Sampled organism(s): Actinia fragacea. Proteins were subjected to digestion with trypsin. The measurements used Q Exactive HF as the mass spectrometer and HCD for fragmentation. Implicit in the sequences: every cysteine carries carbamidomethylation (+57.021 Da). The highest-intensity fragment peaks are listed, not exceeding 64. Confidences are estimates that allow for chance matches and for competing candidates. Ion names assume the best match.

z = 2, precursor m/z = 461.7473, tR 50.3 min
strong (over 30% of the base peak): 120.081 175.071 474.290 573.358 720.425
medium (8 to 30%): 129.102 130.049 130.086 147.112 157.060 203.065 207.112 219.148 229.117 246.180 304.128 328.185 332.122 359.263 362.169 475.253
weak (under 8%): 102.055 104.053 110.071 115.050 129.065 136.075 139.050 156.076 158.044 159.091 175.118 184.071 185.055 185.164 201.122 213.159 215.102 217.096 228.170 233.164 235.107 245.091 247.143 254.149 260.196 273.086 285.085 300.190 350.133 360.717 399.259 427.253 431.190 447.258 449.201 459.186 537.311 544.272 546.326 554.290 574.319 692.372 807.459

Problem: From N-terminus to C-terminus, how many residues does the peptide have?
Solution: A total of 8 residues.

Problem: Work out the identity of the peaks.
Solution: 120.081: imm F, 129.102: y1-H2O, 130.086: y1-NH3, 147.112: y1, 175.071: a2, 185.055: b2-H2O, 185.164: internal LV-CO, 201.122: internal DL-CO, 203.065: b2, 207.112: internal SF-CO, 213.159: internal LV, 215.102: internal VD, 217.096: internal SF-H2O, 219.148: internal FV-CO, 228.170: y2-H2O, 229.117: internal DL, 235.107: internal SF, 246.180: y2, 247.143: internal FV, 328.185: internal VDL, 332.122: b3-H2O, 350.133: b3, 359.263: y3, 360.717: y6 2+, 362.169: internal FVD, 427.253: internal VDLV, 431.190: b4-H2O, 449.201: b4, 474.290: y4, 475.253: internal FVDL, 573.358: y5, 720.425: y6, 807.459: y7

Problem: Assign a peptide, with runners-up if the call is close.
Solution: {"DSFVDLVK": "very high"}

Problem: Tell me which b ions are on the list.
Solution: b2, b3 and b4.

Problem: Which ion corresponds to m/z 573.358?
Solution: Peak at m/z 573.358, assigned y5: the last 5 residues (VDLVK), charge 1+.